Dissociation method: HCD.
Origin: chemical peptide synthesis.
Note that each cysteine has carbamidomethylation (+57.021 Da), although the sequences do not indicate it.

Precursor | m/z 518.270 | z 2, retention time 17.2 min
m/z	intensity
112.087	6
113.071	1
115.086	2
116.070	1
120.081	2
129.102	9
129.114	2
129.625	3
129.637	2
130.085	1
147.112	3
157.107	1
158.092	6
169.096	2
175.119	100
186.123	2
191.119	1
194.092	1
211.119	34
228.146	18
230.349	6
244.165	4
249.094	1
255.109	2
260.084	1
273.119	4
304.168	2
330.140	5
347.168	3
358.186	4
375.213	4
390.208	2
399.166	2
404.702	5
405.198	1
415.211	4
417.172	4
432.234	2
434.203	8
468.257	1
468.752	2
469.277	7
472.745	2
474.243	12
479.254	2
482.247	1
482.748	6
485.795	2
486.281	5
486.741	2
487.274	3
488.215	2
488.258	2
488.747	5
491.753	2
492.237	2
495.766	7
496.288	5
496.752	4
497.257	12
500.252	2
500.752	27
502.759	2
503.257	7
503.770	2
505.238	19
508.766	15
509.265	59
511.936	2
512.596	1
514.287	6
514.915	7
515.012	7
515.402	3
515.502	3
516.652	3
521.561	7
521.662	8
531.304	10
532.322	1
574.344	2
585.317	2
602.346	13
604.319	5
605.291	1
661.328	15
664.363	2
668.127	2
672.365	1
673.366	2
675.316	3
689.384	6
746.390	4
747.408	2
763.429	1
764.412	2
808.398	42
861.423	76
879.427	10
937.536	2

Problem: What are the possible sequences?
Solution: ARFGVASGDR [firm, 99%]

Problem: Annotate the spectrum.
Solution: 175.119 [y1], 861.423 [b9], 509.265 [precursor-H2O++], 808.398 [y8], 211.119 [b2-NH3], 505.238 [y5], 228.146 [b2], 661.328 [y7], 602.346 [b6], 474.243 [y9-NH3++], 531.304 [b5], 434.203 [y4], 158.092 [y1-NH3], 689.384 [b7], 482.748 [y9++], 112.087 [imm R-NH3], 330.140 [y3-NH3], 404.702 [y8++], 417.172 [y4-NH3], 375.213 [b3], 358.186 [b3-NH3], 273.119 [y2-NH3], 746.390 [b8], 415.211 [b4-NH3], 347.168 [y3], 574.344 [a6], 120.081 [imm F], 585.317 [b6-NH3], 432.234 [b4], 304.168 [internal FGV], 129.114 [imm R], 488.215 [y5-NH3], 157.107 [y1-H2O]

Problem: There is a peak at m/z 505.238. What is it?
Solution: The ion observed at m/z 505.238 is y5. It represents the last 5 residues (ASGDR), charge 1+.